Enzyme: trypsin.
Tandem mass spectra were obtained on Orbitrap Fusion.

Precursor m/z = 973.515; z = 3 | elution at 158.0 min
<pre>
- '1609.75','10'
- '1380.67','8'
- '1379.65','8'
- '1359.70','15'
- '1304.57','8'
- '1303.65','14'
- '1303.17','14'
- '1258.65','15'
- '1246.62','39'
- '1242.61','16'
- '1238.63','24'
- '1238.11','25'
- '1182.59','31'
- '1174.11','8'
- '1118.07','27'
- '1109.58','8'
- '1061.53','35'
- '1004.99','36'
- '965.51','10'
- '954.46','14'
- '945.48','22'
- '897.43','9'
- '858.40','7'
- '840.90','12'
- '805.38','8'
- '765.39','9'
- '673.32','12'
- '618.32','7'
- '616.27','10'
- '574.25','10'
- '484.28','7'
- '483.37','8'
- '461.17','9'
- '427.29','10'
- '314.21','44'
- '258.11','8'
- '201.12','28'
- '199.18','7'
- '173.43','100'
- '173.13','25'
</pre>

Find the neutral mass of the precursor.
It comes to 2917.523 Da, via (m/z − 1.00728) × 3.

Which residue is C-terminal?
It is arginine (R).

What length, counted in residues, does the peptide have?
27 residues in total.

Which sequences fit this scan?
TVLIQELITNIATEHGGYSIFTGVGER [0.99]

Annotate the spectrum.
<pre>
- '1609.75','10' [y15]
- '1380.67','8' [n/a]
- '1379.65','8' [y13]
- '1359.70','15' [y25^2+]
- '1304.57','8' [n/a]
- '1303.65','14' [n/a]
- '1303.17','14' [y24^2+]
- '1258.65','15' [n/a]
- '1246.62','39' [y23^2+]
- '1242.61','16' [y12]
- '1238.63','24' [n/a]
- '1238.11','25' [y23-17^2+]
- '1182.59','31' [y22^2+]
- '1174.11','8' [n/a]
- '1118.07','27' [y21^2+]
- '1109.58','8' [n/a]
- '1061.53','35' [y20^2+]
- '1004.99','36' [y19^2+]
- '965.51','10' [y9]
- '954.46','14' [y18^2+]
- '945.48','22' [n/a]
- '897.43','9' [y17^2+]
- '858.40','7' [n/a]
- '840.90','12' [y16^2+]
- '805.38','8' [y15^2+]
- '765.39','9' [y7]
- '673.32','12' [n/a]
- '618.32','7' [y6]
- '616.27','10' [n/a]
- '574.25','10' [n/a]
- '484.28','7' [internal LIQE]
- '483.37','8' [n/a]
- '461.17','9' [n/a]
- '427.29','10' [b4]
- '314.21','44' [b3]
- '258.11','8' [internal QE]
- '201.12','28' [b2]
- '199.18','7' [n/a]
- '173.43','100' [n/a]
- '173.13','25' [a2]
</pre>

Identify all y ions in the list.
y6, y7, y9, y12, y13, y15, y16, y17, y18, y19, y20, y21, y22, y23, y24 and y25.

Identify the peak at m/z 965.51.
m/z 965.51 is identified as y9, representing the last 9 residues (SIFTGVGER), charge 1+.

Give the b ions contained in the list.
b2, b3 and b4.